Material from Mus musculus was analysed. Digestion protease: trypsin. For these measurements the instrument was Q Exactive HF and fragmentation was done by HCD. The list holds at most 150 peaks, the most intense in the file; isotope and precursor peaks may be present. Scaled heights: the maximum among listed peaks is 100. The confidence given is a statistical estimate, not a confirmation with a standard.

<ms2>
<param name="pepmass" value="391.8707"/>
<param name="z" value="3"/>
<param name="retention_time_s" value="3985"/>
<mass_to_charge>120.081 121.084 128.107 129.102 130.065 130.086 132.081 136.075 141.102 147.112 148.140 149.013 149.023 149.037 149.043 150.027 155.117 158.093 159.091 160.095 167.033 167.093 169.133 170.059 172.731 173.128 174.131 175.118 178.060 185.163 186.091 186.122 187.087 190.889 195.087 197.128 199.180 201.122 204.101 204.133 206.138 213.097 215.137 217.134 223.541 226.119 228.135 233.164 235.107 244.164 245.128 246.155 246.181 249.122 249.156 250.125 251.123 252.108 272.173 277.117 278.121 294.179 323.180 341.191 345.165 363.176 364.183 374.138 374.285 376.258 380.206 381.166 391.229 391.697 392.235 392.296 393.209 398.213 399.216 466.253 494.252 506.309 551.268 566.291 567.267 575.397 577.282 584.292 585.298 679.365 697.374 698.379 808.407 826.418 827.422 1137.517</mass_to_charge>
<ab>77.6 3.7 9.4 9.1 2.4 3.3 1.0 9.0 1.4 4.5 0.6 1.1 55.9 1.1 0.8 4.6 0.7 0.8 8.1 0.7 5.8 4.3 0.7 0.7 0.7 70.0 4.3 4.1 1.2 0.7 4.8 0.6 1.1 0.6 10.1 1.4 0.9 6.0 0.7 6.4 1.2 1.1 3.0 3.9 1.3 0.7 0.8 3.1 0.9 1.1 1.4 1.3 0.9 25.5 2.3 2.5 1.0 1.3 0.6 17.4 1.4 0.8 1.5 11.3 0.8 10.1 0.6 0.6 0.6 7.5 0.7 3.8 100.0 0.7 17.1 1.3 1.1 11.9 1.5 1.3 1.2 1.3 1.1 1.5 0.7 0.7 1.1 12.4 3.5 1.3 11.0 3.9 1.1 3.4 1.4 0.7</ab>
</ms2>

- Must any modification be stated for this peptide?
  No, there is none to report.

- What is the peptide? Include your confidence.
  #1 SIFELWGHGK [99%]

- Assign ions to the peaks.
  y1 = 147.11, y2 = 204.13, y3 = 341.19, y4 = 398.21, y5 = 584.29, y6 = 697.37, y7 = 826.42, b2 = 201.12, y1-18 = 129.10, y1-17 = 130.09, y2-18 = 186.12, y3-18 = 323.18, y5-17 = 567.27, y7-18 = 808.41, a2 = 173.13, int. GH-28 = 167.09, int. GH = 195.09, int. FE-28 = 249.12, int. GHG = 252.11, int. FE = 277.12, int. WGH = 381.17, int. LWGH = 494.25, imm F = 120.08, imm W = 159.09, imm F M+1 = 121.08, imm W M+1 = 160.10, a2 M+1 = 174.13, int. FE-28 M+1 = 250.13, int. FE M+1 = 278.12, y4 M+1 = 399.22, y5 M+1 = 585.30, y6 M+1 = 698.38, y7 M+1 = 827.42

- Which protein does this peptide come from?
  tRNA (guanine(10)-N(2))-methyltransferase TRMT11 (Trmt11, Q9CWH5), residues 72 to 81.

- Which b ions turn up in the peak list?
  b2.

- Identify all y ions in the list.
  y1, y2, y3, y4, y5, y6 and y7.